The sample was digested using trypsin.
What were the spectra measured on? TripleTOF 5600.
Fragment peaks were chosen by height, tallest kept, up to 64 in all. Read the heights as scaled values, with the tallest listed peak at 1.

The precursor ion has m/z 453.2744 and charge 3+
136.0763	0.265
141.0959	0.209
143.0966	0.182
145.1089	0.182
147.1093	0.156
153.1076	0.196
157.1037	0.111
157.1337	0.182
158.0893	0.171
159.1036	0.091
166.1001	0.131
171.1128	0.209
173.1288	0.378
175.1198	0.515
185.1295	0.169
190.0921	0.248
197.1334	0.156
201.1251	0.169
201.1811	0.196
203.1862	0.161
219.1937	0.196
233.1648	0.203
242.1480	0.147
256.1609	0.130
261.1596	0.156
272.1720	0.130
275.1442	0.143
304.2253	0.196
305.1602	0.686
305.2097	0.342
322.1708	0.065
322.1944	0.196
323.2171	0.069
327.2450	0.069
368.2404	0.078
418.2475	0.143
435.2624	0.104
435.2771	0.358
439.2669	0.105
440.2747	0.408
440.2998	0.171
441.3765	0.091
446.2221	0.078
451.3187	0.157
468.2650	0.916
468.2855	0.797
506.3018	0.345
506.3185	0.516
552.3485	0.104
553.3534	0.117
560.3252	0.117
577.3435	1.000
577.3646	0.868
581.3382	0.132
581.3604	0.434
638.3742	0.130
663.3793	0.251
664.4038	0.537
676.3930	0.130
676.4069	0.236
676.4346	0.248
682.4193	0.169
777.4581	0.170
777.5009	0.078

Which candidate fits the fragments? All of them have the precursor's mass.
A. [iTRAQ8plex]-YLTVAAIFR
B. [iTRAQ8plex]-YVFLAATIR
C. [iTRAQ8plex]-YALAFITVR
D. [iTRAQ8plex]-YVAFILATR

A - [iTRAQ8plex]-YLTVAAIFR. b and y ions matched in the spectrum: 8 for A, 1 for B, 1 for C and 2 for D.

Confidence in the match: confident, 99%
Fragment ions:
imm(Y): 136.0763
y1-17: 158.0893
y1: 175.1198
VAA internal: 242.1480
y2-17: 305.1602
whole tag: 305.2097
y3-17: 418.2475
y3: 435.2771
a1: 440.2747
y4: 506.3018
y5-17: 560.3252
y5: 577.3435
b2: 581.3604
b3-18: 664.4038
y6: 676.4069
b3: 682.4193
y7: 777.4581